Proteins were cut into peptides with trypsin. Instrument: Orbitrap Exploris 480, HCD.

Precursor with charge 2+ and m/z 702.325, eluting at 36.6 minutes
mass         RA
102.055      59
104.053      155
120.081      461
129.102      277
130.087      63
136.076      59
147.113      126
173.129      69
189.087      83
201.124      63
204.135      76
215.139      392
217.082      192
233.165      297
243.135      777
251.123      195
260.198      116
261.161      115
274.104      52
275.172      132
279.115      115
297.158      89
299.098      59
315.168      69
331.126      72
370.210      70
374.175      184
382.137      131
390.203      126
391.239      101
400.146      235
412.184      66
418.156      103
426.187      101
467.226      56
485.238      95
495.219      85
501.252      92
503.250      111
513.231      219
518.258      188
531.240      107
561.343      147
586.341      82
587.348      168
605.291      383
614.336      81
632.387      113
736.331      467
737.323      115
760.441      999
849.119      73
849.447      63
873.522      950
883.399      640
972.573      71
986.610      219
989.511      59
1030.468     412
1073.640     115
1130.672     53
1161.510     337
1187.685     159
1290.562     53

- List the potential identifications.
  LEMFFMSGADAGK
P(correct): 99%
Runners-up: none close

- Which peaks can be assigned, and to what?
  243.135,b2
883.399,y9
736.331,y8
120.081,imm(F)
1030.468,y10
215.139,a2
605.291,y7
1161.510,y11
129.102,y1-H2O
251.123,y6-NH3++
518.258,y6
374.175,b3
104.053,imm(M)
275.172,y3
390.203,y4
147.113,y1
279.115,internal MF
426.187,internal MFF
204.135,y2
331.126,internal SGAD
130.087,y1-NH3
102.055,imm(E)
1290.562,y12